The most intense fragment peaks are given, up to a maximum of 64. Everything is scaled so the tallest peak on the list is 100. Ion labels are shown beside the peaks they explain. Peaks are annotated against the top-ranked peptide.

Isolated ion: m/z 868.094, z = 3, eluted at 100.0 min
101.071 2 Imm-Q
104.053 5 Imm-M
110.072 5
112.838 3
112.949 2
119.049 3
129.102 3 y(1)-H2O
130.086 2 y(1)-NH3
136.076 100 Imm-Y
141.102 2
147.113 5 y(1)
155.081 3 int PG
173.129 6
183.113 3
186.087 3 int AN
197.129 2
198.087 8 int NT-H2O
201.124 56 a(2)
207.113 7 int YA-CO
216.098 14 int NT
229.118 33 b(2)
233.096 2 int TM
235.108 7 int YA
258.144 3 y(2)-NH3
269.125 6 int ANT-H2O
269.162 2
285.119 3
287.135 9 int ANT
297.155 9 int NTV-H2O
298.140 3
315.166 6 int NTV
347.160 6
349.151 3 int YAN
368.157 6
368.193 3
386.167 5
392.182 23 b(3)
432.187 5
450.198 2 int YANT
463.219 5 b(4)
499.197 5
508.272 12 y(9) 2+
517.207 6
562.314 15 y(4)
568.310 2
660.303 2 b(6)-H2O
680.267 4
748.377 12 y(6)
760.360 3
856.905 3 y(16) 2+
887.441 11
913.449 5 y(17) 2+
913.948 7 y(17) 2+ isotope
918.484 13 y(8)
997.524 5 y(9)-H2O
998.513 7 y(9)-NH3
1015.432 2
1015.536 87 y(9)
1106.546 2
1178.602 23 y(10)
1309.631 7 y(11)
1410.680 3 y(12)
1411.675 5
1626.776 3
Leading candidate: DLYANTVLSGGTTMYPGIADRMQK
Est. probability: 0.50
Alternative assignments: DLYANTVLSGGTTMYPGLADRMQK (0.50)
The I/L forms fit the peaks equally well.
Precursor neutral mass: 2601.260 Da

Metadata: Derived from Mus musculus. Sample details: fraction: SAX fraction pH 3. Peptides were generated by digestion with trypsin. Fragment ions were generated by HCD.